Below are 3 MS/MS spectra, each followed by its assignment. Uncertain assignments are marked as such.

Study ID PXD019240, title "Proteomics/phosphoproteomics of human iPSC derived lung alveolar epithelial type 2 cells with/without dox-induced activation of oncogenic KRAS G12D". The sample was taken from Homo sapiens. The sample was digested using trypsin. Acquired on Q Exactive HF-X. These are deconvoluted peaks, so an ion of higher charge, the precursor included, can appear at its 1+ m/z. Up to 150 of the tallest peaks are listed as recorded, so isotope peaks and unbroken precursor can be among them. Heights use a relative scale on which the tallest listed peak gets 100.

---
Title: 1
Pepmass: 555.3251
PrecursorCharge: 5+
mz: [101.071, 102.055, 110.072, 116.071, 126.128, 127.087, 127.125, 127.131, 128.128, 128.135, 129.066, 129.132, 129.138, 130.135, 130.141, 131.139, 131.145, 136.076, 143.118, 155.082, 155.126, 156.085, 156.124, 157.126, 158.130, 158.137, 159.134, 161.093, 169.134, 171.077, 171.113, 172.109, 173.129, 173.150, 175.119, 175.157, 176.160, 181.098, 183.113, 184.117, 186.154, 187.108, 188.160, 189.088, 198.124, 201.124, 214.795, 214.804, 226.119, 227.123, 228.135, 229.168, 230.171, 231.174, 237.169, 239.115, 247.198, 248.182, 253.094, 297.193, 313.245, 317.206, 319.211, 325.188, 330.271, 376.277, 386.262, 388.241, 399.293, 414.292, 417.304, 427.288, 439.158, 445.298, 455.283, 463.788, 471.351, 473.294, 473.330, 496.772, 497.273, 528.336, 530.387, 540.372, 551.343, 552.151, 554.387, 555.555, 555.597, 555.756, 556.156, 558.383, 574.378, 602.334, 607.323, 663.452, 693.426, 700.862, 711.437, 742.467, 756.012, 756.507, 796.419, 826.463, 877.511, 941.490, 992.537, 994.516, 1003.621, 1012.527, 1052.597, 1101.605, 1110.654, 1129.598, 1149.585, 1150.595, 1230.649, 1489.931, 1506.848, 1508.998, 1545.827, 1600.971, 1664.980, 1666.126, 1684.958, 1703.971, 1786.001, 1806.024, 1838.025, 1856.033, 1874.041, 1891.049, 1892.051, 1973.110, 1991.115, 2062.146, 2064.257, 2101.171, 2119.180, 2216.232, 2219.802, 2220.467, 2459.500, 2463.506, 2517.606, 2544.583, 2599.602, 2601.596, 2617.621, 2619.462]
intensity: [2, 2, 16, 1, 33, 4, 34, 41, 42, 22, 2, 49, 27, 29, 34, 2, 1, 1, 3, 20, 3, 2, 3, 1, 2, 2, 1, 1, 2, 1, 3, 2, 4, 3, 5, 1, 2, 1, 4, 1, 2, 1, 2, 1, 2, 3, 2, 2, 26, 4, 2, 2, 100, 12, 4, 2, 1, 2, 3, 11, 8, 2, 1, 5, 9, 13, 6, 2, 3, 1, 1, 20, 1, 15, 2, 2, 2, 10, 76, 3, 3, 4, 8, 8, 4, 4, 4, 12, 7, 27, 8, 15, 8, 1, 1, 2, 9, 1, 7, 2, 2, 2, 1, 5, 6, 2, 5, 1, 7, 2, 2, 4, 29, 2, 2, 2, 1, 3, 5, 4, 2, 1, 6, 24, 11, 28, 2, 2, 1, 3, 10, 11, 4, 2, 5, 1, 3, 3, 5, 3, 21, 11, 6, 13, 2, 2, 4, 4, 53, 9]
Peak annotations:
m/z 376.277: y(1)+ +K(+229.16)
m/z 473.330: y(2)+ +P
m/z 237.169: y(2)++
m/z 574.378: y(3)+ +T
m/z 711.437: y(4)+ +H
m/z 826.463: y(5)+ +D
m/z 941.490: y(6)+ +D
m/z 1012.527: y(7)+ +A
m/z 1149.585: y(8)+ +H
m/z 1506.848: y(9)+ +K(+229.16)
m/z 1891.049: y(13)+
m/z 201.124: b(2)+ +IS
m/z 558.383: b(3)+ +K(+229.16)
m/z 693.426: y(4)-H2O+
m/z 994.516: y(7)-H2O+
m/z 1684.958: y(11)-H2O+
m/z 1786.001: y(12)-H2O+
m/z 183.113: b(2)-H2O+
m/z 540.372: b(3)-H2O+
m/z 173.129: a(2)+
m/z 530.387: a(3)+
m/z 226.119: int(PGA)
m/z 228.135: int(GAV)
m/z 325.188: int(PGAV)
m/z 439.158: int(HADD)
m/z 554.387: int(PVK(+229.16))
m/z 877.511: int(PVK(+229.16)HAD)
m/z 110.072: Imm-H
m/z 230.171: whole tag
m/z 126.128: reporter
m/z 127.125: reporter
m/z 127.131: reporter
m/z 128.128: reporter
m/z 128.135: reporter
m/z 129.132: reporter
m/z 129.138: reporter
m/z 130.135: reporter
m/z 130.141: reporter
m/z 131.139: reporter
m/z 131.145: reporter
m/z 184.117: b(2)-H2O+ M+1
m/z 227.123: int(PGA) M+1
m/z 231.174: whole tag M+1
m/z 1150.595: y(8)+ M+1
m/z 1892.051: y(13)+ M+1
Possible identities:
1. ISK(+229.16)PGAVSTPVK(+229.16)HADDHTPK(+229.16) 0.99
Mods: a TMT 6/10/11-plex tag on K3, a TMT 6/10/11-plex tag on K12 and a TMT 6/10/11-plex tag on K20 | Matched intensity: 55%

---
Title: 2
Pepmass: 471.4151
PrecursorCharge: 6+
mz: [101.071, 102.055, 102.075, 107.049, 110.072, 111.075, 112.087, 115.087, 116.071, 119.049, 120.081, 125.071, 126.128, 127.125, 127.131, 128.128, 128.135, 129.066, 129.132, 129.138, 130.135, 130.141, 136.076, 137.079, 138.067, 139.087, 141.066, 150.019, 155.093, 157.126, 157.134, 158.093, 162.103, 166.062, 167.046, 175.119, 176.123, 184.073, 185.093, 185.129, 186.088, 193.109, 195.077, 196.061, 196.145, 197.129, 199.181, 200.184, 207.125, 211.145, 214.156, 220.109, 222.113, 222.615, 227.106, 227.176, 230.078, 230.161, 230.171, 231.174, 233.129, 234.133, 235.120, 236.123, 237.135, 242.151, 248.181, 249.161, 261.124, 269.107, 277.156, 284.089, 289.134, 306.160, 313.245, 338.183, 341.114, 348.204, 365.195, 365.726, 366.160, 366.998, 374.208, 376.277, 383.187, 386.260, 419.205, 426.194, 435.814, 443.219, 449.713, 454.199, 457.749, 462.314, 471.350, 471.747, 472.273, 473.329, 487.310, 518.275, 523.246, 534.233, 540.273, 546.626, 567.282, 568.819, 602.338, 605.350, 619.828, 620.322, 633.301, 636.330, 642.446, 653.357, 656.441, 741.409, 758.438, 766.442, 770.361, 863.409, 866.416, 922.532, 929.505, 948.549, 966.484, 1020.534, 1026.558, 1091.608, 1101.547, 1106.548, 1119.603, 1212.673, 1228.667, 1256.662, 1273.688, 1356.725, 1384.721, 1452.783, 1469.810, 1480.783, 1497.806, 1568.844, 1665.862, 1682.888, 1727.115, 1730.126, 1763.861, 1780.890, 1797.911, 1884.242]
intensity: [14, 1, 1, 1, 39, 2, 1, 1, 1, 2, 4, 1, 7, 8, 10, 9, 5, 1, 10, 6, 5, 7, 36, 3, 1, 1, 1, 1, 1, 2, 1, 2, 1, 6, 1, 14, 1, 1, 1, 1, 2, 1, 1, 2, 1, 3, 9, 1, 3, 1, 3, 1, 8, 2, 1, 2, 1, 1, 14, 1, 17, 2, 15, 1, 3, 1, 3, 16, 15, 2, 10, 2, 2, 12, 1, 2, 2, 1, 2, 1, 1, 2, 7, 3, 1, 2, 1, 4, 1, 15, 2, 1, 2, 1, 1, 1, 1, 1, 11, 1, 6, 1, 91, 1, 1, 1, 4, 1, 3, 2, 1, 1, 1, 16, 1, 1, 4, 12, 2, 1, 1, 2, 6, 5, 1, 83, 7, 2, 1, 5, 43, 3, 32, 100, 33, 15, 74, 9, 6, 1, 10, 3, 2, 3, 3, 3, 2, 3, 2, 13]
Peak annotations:
m/z 175.119: y(1)+ +R
m/z 306.160: y(2)+ +M
m/z 443.219: y(3)+ +H
m/z 222.113: y(3)++
m/z 540.273: y(4)+ +P
m/z 653.357: y(5)+ +L
m/z 766.442: y(6)+ +L
m/z 929.505: y(7)+ +Y
m/z 1026.558: y(8)+ +P
m/z 487.310: b(2)+ +(+229.16)-KE
m/z 602.338: b(3)+ +D
m/z 758.438: b(4)+ +R
m/z 1020.534: b(6)+ +FD
m/z 1119.603: b(7)+ +V
m/z 1256.662: b(8)+ +H
m/z 1384.721: b(9)+ +Q
m/z 1497.806: b(10)+ +L
m/z 1568.844: b(11)+ +A
m/z 1682.888: b(12)+ +N
m/z 1797.911: b(13)+ +D
m/z 158.093: y(1)-NH3+
m/z 289.134: y(2)-NH3+
m/z 426.194: y(3)-NH3+
m/z 523.246: y(4)-NH3+
m/z 636.330: y(5)-NH3+
m/z 741.409: b(4)-NH3+
m/z 619.828: b(8)-H2O++
m/z 620.322: b(8)-NH3++
m/z 1480.783: b(10)-NH3+
m/z 1665.862: b(12)-NH3+
m/z 1780.890: b(13)-NH3+
m/z 1091.608: a(7)+
m/z 1228.667: a(8)+
m/z 1356.725: a(9)+
m/z 1469.810: a(10)+
m/z 157.134: int(LA-CO)
m/z 185.129: int(LA)
m/z 186.088: int(AN)
m/z 199.181: int(LL-CO)
m/z 207.125: int(PH-CO)
m/z 211.145: int(LP)
m/z 214.156: int(QL-CO)
m/z 227.176: int(LL)
m/z 230.078: int(ND)
m/z 233.129: int(PY-CO)
m/z 235.120: int(PH)
m/z 237.135: int(VH)
m/z 242.151: int(QL)
m/z 249.161: int(YL-CO)
m/z 261.124: int(PY)
m/z 269.107: int(HM)
m/z 277.156: int(YL)
m/z 348.204: int(LPH)
m/z 365.195: int(VHQ)
m/z 366.160: int(PHM)
m/z 374.208: int(PYL)
m/z 419.205: int(DRF)
m/z 518.275: int(RFDV)
m/z 534.233: int(DRFD)
m/z 101.071: Imm-Q
m/z 102.055: Imm-E
m/z 110.072: Imm-H
m/z 112.087: Imm-R-NH3
m/z 120.081: Imm-F
m/z 136.076: Imm-Y
m/z 230.171: whole tag
m/z 126.128: reporter
m/z 127.125: reporter
m/z 127.131: reporter
m/z 128.128: reporter
m/z 128.135: reporter
m/z 129.132: reporter
m/z 129.138: reporter
m/z 130.135: reporter
m/z 130.141: reporter
m/z 102.075: Imm-Q M+1
m/z 111.075: Imm-H M+1
m/z 137.079: Imm-Y M+1
m/z 176.123: y(1)+ M+1
m/z 200.184: int(LL-CO) M+1
m/z 222.615: y(3)++ M+1
m/z 231.174: whole tag M+1
m/z 234.133: int(PY-CO) M+1
m/z 236.123: int(PH) M+1
Possible identities:
1. (+229.16)-KEDRFDVHQLANDPYLLPHMR 0.85
2. K(+229.16)EDRFDVHQLANDPYLLPHMR 0.10
The fragments leave the site open.
Mods: a TMT 6/10/11-plex tag on the N-terminus | Matched intensity: 85%

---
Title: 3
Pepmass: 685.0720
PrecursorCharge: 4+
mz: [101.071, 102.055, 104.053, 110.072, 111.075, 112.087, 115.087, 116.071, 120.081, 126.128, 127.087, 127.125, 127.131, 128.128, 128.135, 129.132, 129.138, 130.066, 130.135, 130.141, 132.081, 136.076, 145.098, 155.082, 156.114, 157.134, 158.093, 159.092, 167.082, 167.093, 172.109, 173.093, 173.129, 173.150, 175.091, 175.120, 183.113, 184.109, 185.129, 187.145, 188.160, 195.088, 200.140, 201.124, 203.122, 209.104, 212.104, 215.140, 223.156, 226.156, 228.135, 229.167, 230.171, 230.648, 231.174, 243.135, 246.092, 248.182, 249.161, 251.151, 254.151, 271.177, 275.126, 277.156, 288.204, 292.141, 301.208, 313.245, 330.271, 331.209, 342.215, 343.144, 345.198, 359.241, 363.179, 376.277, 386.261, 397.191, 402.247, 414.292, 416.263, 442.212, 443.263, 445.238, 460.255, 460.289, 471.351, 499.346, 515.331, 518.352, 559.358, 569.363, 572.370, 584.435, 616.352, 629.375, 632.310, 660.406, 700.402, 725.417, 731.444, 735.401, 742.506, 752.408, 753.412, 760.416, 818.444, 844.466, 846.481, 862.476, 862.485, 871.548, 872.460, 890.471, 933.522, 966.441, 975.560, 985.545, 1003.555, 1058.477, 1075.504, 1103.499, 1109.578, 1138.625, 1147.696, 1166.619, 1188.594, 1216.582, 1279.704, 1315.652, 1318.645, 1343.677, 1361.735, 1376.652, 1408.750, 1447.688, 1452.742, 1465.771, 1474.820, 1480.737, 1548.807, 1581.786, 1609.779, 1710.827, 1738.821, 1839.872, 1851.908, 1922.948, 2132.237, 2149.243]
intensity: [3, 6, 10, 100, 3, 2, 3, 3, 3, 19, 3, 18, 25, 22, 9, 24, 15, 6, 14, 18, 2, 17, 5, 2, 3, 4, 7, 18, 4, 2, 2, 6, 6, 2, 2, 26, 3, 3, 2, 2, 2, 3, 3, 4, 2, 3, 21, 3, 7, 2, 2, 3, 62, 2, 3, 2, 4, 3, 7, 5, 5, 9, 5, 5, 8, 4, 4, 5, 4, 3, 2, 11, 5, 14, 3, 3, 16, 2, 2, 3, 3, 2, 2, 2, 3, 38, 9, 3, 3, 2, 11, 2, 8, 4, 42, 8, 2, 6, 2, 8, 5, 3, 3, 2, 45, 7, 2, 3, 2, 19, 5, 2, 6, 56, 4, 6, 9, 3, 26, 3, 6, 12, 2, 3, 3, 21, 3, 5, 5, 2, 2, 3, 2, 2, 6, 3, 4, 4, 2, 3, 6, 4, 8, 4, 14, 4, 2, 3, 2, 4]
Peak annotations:
m/z 175.120: y(1)+ +R
m/z 288.204: y(2)+ +L
m/z 402.247: y(3)+ +N
m/z 515.331: y(4)+ +I
m/z 629.375: y(5)+ +N
m/z 760.416: y(6)+ +M
m/z 345.198: b(1)+ +(+229.16)-N(+0.98)
m/z 632.310: b(4)+ +GET
m/z 966.441: b(7)+ +YNG
m/z 1103.499: b(8)+ +H
m/z 1216.582: b(9)+ +L
m/z 1315.652: b(10)+ +V
m/z 158.093: y(1)-NH3+
m/z 271.177: y(2)-NH3+
m/z 1075.504: a(8)+
m/z 1188.594: a(9)+
m/z 102.055: Imm-E
m/z 104.053: Imm-M
m/z 110.072: Imm-H
m/z 112.087: Imm-R-NH3
m/z 136.076: Imm-Y
m/z 159.092: Imm-W
m/z 230.171: whole tag
m/z 126.128: reporter
m/z 127.125: reporter
m/z 127.131: reporter
m/z 128.128: reporter
m/z 128.135: reporter
m/z 129.132: reporter
m/z 129.138: reporter
m/z 130.135: reporter
m/z 130.141: reporter
m/z 111.075: Imm-H M+1
m/z 231.174: whole tag M+1
Possible identities:
1. (+229.16)-N(+0.98)GETYNGHLVSC(+57.02)DNWMNINLR 0.80
2. (+229.16)-NGETYN(+0.98)GHLVSC(+57.02)DNWMNINLR 0.10
The fragments leave the site open.